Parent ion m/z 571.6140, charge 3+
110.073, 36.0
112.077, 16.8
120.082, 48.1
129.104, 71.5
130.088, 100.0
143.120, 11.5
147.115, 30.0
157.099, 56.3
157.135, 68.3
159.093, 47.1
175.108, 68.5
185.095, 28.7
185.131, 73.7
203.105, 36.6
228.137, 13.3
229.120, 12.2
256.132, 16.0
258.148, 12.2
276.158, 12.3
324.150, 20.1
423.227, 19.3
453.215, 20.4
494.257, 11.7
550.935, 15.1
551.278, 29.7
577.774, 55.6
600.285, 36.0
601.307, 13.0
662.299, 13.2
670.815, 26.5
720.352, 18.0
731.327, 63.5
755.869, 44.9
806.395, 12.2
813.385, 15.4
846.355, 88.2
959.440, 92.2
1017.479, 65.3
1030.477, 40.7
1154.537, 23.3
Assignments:
m/z 110.07: imm H
m/z 120.08: imm F
m/z 129.10: y1-H2O
m/z 130.09: y1-NH3
m/z 147.12: y1
m/z 159.09: imm W
m/z 175.11: a2
m/z 185.10: b2-H2O
m/z 203.11: b2
m/z 256.13: b3-H2O
m/z 258.15: y2-H2O
m/z 276.16: y2
m/z 324.15: internal-WH
m/z 423.23: y3
m/z 494.26: internal-AVWH
m/z 577.77: y9++
m/z 662.30: y10-NH3++
m/z 670.82: y10++
m/z 720.35: y11++
m/z 755.87: y12++
m/z 806.40: y13++
m/z 813.39: y6
m/z 1017.48: y8
m/z 1154.54: y9
Assignment: TTAVWHGFFDQFEK
ID confidence: near certain
Modified residues: none; Chemical formula: C82H109N19O22; Precursor mass error: +12.1 ppm; Intensity explained: 56%; Cleavages seen: 10 of 13; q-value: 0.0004; Termini: one end was not made by the enzyme; Stretches of unproven order: G7-F8, F9-Q11

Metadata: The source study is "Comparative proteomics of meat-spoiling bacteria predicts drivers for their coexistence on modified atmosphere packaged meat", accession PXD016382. Experimental condition: material: bacterial cells; medium: meat simulation medium; time: exponential growth phase. The protease here was trypsin. Data were collected with HCD fragmentation on Q Exactive HF-X.